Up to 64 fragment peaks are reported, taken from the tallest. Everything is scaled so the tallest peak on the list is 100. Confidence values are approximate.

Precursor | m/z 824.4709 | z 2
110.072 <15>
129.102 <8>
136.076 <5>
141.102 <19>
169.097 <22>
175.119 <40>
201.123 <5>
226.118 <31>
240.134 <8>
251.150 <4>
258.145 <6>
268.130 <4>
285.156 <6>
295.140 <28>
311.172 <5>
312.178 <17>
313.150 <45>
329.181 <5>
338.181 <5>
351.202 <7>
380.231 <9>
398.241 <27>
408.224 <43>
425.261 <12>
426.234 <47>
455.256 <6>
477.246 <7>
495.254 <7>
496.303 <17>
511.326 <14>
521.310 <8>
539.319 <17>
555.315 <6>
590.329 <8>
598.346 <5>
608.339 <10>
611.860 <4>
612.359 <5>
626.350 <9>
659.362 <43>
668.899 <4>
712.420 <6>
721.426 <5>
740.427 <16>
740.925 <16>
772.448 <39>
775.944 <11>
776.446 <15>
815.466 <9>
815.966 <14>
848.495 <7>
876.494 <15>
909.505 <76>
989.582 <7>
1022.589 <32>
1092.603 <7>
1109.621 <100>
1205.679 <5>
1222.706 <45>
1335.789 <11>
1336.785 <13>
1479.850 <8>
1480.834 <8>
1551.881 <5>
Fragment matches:
175.119 y1 +R
312.178 y2 +H
425.261 y3 +L
496.303 y4 +A
659.362 y5 +Y
772.448 y6 +I
909.505 y7 +H
455.256 y7(2+)
1022.589 y8 +L
1109.621 y9 +S
555.315 y9(2+)
1222.706 y10 +I
611.860 y10(2+)
1335.789 y11 +L
1479.850 y13 +GS
740.427 y13(2+)
775.944 y14(2+) +A
169.097 b2 +PA
226.118 b3 +G
313.150 b4 +S
426.234 b5 +L
539.319 b6 +I
626.350 b7 +S
876.494 b9 +LH
989.582 b10 +I
1092.603 y9-17
295.140 b4-18
408.224 b5-18
521.310 b6-18
608.339 b7-18
721.426 b8-18
141.102 a2
285.156 a4
398.241 a5
511.326 a6
848.495 a9
815.466 prec-18(2+)
201.123 internal SL
240.134 internal GSL-18
251.150 internal LH
258.145 internal GSL
329.181 internal AGSL
338.181 internal SLH
110.072 immonium H
136.076 immonium Y
612.359 y10(2+) isotope
740.925 y13(2+) isotope
776.446 y14(2+) isotope
815.966 prec-18(2+) isotope
1336.785 y11 isotope
Suggested sequence: PAGSLISLHIYALHR, 99%
PTMs: none; Molecular formula: C76H122N22O19; Error: +1.0 ppm; Matched intensity: 92%; Bond coverage: 14 of 14; Species: Mus musculus; Cleavage: one end was not made by the enzyme

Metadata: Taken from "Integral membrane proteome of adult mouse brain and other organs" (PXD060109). The sample originates from Mus musculus. Recorded for this sample: genotype: wild type; material: kidney; extract: integral membrane fraction (carbonate-extracted); time: adult. Proteolysis: trypsin.